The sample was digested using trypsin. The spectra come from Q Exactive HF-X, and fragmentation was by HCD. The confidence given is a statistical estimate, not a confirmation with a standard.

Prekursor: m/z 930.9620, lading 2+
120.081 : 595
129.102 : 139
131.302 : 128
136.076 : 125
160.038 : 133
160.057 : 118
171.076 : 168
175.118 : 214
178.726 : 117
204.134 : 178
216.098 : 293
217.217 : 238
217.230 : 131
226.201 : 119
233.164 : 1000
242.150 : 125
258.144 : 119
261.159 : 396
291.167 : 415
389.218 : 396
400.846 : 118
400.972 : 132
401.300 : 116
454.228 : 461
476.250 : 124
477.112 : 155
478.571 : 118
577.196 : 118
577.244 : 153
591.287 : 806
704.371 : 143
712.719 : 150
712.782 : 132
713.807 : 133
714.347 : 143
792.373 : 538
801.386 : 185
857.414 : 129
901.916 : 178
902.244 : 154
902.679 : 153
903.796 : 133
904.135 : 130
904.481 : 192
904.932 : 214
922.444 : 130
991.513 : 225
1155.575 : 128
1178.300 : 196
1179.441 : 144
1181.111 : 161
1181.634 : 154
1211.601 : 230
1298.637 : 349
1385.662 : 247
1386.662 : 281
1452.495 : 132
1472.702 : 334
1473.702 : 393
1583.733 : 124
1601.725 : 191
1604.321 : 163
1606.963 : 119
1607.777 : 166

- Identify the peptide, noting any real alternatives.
  FIQSSSGYSSLIHYSGK [secure, 99%]

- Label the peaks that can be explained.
  - a2, 233.164
- y5, 591.287
- imm F, 120.081
- y15-NH3²⁺, 792.373
- y4, 454.228
- y3, 291.167
- b2, 261.159
- b3, 389.218
- y14 iso1, 1473.702
- y12, 1298.637
- y14, 1472.702
- internal QS, 216.098
- y13 iso1, 1386.662
- y13, 1385.662
- y11, 1211.601
- y9, 991.513
- y8, 904.481
- y2, 204.134
- y6, 704.371
- y1-H2O, 129.102
- precursor-NH3²⁺, 922.444
- y16²⁺, 857.414
- imm Y, 136.076
- internal IQ, 242.150
- b4, 476.250
- y15-NH3, 1583.733